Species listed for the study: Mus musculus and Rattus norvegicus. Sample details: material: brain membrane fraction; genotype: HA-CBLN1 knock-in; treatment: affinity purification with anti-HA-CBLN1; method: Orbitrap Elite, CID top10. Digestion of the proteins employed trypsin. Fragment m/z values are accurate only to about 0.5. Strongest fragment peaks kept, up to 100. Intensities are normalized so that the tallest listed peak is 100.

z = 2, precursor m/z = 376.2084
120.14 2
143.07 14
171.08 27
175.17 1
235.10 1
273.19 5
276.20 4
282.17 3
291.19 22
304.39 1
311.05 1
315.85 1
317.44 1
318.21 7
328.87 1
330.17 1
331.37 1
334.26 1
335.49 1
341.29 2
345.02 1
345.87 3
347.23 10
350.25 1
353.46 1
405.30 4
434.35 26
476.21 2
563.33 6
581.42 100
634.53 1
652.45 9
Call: VAFSATR, 99%
PTMs: none | Precursor mass error: -0.3 ppm | Matched intensity: 90% | Bond coverage: 5 of 6 | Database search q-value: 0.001 | Measured neutral mass: 750.402 Da | Residues whose order the peaks leave open: T6-R7
Peaks accounted for:
| m/z | ion |
|---|---|
| 120.14 | immonium F |
| 143.07 | a2 |
| 171.08 | b2 |
| 276.20 | y2 |
| 282.17 | y5-H2O(2+) |
| 291.19 | y5(2+) |
| 318.21 | b3 |
| 347.23 | y3 |
| 405.30 | b4 |
| 434.35 | y4 |
| 476.21 | b5 |
| 563.33 | y5-H2O |
| 581.42 | y5 |
| 652.45 | y6 |